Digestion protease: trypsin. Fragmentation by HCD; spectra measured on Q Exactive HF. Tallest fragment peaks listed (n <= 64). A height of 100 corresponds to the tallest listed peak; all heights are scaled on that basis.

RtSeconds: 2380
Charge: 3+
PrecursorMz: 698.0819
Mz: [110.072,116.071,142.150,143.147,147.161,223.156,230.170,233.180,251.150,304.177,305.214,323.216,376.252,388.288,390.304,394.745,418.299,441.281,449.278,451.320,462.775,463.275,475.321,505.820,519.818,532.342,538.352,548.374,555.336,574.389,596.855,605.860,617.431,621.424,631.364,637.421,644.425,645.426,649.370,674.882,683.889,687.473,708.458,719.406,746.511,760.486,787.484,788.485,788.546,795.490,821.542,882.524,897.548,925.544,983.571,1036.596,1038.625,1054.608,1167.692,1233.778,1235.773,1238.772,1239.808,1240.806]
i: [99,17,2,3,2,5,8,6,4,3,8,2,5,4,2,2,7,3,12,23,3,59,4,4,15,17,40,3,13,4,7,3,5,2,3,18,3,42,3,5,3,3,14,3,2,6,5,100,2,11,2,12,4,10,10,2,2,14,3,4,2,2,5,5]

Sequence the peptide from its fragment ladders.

The 3+ precursor ion, m/z 698.0819, has neutral mass 2091.224 Da.

Here is the y series, read from the C-terminus and starting from water plus a proton (19.018):
y1 451.320: +432.302 = K(+304.21)
y2 538.352: +87.032 = S
y3 637.421: +99.069 = V
y4 708.458: +71.037 = A
y5 795.490: +87.032 = S
y6 882.524: +87.034 = S
y7 983.571: +101.047 = T
y8 1054.608: +71.037 = A
y9 1167.692: +113.084 = L/I
Going from the last y ion to the whole peptide (MH+): 924.54 = residues not identified by this step

The b ladder begins at 1.007 (a proton) and is read from the N-terminus:
b1 418.299: +417.292 = L/I with the terminal +304.21
b2 532.342: +114.043 = N
b3 645.426: +113.084 = L/I
b4 788.485: +143.059 = E(+14.02)
b5 925.544: +137.059 = H
b6 1038.625: +113.081 = L/I

The matching peptide is (tmtpro)-LNLE(me)HIATSSAVSK(tmtpro); 2091.218 Da is its calculated mass. Telling L from I takes more than these masses.

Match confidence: 0.90
Explained peaks:
m/z 788.49: b4
m/z 110.07: imm. H
m/z 463.28: b5(2+)
m/z 645.43: b3
m/z 538.35: y2
m/z 451.32: y1
m/z 637.42: y3
m/z 532.34: b2
m/z 519.82: b6(2+)
m/z 708.46: y4
m/z 1054.61: y8
m/z 555.34: b7(2+)
m/z 882.52: y6
m/z 795.49: y5
m/z 983.57: y7
m/z 925.54: b5
m/z 305.21: intact tag
m/z 418.30: b1
m/z 596.86: b8-H2O(2+)
m/z 760.49: a4
m/z 617.43: a3
m/z 223.16: int. HI-CO
m/z 251.15: int. HI
m/z 897.55: a5
m/z 605.86: b8(2+)
m/z 649.37: b9(2+)
m/z 683.89: b10-H2O(2+)
m/z 1167.69: y9
m/z 719.41: b11-H2O(2+)
m/z 1036.60: y8-H2O
m/z 390.30: a1
m/z 1038.63: b6